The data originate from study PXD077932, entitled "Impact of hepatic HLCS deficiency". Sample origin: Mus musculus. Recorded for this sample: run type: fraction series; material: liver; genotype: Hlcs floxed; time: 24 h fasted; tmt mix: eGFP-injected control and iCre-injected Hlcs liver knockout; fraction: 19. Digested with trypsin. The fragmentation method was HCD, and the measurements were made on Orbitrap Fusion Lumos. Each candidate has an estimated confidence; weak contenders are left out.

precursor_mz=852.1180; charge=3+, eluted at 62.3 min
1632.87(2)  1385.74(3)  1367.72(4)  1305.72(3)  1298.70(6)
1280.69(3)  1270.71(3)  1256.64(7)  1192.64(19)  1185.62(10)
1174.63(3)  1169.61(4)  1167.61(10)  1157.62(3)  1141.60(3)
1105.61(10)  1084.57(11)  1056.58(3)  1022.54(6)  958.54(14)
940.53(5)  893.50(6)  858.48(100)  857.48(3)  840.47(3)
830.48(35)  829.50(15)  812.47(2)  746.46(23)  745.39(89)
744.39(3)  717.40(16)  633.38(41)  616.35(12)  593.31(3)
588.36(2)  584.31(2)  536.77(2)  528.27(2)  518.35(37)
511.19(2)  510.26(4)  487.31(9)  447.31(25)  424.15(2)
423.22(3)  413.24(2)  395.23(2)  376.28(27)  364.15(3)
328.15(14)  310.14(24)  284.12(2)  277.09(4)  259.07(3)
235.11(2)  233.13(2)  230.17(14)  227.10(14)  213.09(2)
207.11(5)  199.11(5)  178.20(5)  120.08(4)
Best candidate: K[+229.1629]EEEIPETISFEM[+15.9949]LDAAK[+229.1629] [very high]
Formula: C107[13C]8H186N22[15N]2O38S; Intensity explained: 94%; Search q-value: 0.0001; Stretches of unproven order: K1-E2, P6-E7
Assignments: 120.08 = imm. F; 199.11 = int(PE-CO); 207.11 = int(SF-CO); 227.10 = int(PE); 230.17 = whole tag; 235.11 = int(SF); 259.07 = int(EM[+15.9949]-H2O); 277.09 = int(EM[+15.9949]); 310.14 = int(PET-H2O); 328.15 = int(PET); 364.15 = int(SFE); 376.28 = y1; 424.15 = int(FEM[+15.9949]); 447.31 = y2; 487.31 = b2; 511.19 = int(SFEM[+15.9949]); 518.35 = y3; 528.27 = int(PETIS); 584.31 = b8-H2O 2+; 588.36 = a3; 593.31 = b8 2+; 616.35 = b3; 633.38 = y4; 717.40 = a4; 745.39 = b4; 746.46 = y5; 829.50 = y6-CH4SO; 830.48 = a5; 840.47 = b5-H2O; 858.48 = b5; 893.50 = y6; 958.54 = y7-CH4SO; 1022.54 = y7; 1056.58 = a7; 1084.57 = b7; 1105.61 = y8-CH4SO; 1157.62 = a8; 1167.61 = b8-H2O; 1169.61 = y8; 1185.62 = b8; 1192.64 = y9-CH4SO; 1256.64 = y9; 1270.71 = a9; 1280.69 = b9-H2O; 1298.70 = b9; 1305.72 = y10-CH4SO; 1367.72 = b10-H2O; 1385.74 = b10; 1632.87 = y13-CH4SO